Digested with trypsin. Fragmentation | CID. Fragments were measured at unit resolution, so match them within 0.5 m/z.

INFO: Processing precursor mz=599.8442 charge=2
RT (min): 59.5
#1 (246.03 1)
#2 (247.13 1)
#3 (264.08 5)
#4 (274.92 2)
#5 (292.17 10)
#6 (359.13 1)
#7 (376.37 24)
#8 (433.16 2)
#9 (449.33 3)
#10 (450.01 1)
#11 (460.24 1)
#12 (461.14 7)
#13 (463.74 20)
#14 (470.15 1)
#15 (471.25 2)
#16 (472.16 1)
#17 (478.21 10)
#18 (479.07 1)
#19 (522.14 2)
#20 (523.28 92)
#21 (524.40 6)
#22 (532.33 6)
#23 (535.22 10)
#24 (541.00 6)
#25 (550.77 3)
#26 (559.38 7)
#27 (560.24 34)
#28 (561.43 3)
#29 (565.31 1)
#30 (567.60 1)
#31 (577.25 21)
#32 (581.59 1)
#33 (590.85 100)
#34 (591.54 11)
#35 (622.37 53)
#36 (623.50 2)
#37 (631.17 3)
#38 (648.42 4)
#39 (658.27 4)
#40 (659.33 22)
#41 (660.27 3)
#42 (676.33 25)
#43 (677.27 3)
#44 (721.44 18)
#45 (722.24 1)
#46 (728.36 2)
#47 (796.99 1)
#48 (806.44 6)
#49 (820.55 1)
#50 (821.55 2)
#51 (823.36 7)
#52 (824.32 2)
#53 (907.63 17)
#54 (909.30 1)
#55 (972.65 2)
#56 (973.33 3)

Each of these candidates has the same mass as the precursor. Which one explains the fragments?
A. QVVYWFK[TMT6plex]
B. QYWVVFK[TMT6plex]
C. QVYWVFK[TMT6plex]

B, QYWVVFK[TMT6plex].

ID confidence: 0.99
Peak labels: 264.08 a2; 292.17 b2; 376.37 y1; 461.14 b3-NH3; 478.21 b3; 479.07 b3 13C; 523.28 y2; 524.40 y2 13C; 559.38 b4-H2O; 560.24 b4-NH3; 561.43 b4-NH3 13C; 577.25 b4; 590.85 precursor-H2O++; 622.37 y3; 623.50 y3 13C; 648.42 a5; 658.27 b5-H2O; 659.33 b5-NH3; 660.27 b5-NH3 13C; 676.33 b5; 677.27 b5 13C; 721.44 y4; 722.24 y4 13C; 806.44 b6-NH3; 823.36 b6; 824.32 b6 13C; 907.63 y5